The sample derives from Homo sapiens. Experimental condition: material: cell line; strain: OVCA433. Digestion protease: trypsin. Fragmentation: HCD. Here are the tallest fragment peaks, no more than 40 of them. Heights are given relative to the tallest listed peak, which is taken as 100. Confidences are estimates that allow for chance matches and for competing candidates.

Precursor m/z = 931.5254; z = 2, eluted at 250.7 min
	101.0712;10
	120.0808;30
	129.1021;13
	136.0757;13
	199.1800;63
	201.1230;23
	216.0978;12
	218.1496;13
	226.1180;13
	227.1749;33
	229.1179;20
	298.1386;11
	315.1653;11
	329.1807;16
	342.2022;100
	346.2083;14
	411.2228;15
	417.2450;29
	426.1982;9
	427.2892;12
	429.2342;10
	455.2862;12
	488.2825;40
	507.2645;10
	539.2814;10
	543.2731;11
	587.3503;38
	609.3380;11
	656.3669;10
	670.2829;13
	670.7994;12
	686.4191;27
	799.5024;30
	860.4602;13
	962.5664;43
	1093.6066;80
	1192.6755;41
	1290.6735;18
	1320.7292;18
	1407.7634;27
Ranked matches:
1. LIDLSQVMYLVVAAQAK - 0.99
Formula: C85H144N20O24S; Calculated monoisotopic mass: 1861.0383 Da; Error: -1.1 ppm; Protein match: Metastasis-associated in colon cancer protein 1 (MACC1, Q6ZN28); Location: 337-353; Protein's organism: Homo sapiens; Observed mass: 1861.036 Da
Fragment ions: 218.1496 [y2], 346.2083 [y3], 417.2450 [y4], 488.2825 [y5], 587.3503 [y6], 686.4191 [y7], 799.5024 [y8], 962.5664 [y9], 1093.6066 [y10], 1192.6755 [y11], 1320.7292 [y12], 1407.7634 [y13], 227.1749 [b2], 342.2022 [b3], 455.2862 [b4], 129.1021 [y1-H2O], 201.1230 [y2-NH3], 329.1807 [y3-NH3], 199.1800 [a2], 427.2892 [a4], 216.0978 [internal SQ], 229.1179 [internal ID], 315.1653 [internal SQV], 429.2342 [internal IDLS], 507.2645 [internal VMYL], 101.0712 [Imm-Q], 136.0757 [Imm-Y]